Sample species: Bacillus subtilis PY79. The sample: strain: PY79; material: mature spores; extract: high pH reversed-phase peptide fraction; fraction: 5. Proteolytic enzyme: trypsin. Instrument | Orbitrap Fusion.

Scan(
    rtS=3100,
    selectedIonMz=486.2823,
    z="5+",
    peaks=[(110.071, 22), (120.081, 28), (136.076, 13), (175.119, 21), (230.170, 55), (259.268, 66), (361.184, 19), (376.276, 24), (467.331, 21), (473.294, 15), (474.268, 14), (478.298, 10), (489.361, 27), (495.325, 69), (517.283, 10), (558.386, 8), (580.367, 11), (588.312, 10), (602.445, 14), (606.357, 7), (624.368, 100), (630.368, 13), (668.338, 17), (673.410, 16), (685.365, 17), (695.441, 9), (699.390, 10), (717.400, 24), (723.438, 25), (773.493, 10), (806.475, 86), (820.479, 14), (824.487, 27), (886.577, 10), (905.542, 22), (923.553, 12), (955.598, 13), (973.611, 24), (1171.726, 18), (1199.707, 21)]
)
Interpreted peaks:
  175.12 y(1) +R
  361.18 y(3) +AD
  474.27 y(4) +L
  588.31 y(5) +N
  685.37 y(6) +P
  495.33 b(2) +K(+229.16)H
  624.37 b(3) +E
  723.44 b(4) +V
  824.49 b(5) +T
  923.55 b(6) +V
  668.34 y(6)-NH3
  478.30 b(2)-NH3
  606.36 b(3)-H2O
  806.48 b(5)-H2O
  905.54 b(6)-H2O
  467.33 a(2)
  695.44 a(4)
  473.29 K(+229.16)D internal
  558.39 SIK(+229.16) internal
  673.41 SIK(+229.16)D internal
  110.07 immonium H
  120.08 immonium F
  230.17 whole tag
Candidate: K(+229.16)HEVTVFSIK(+229.16)DPNLADR, high, 99%
Modified residues: a TMT 6/10/11-plex tag on K1 and a TMT 6/10/11-plex tag on K10; Chemical formula: C103[13C]8H181N27[15N]2O31; Calculated monoisotopic mass: 2426.3687 Da; Intensity explained: 66%; Backbone bonds with an ion: 10 of 16; Protein: Spore coat protein SA (cotSA, P46915); Position in protein: 35-51; Taxon: Bacillus subtilis; Measured neutral mass: 2426.375 Da; Stretches of unproven order: K1-H2, F7-D11, A15-D16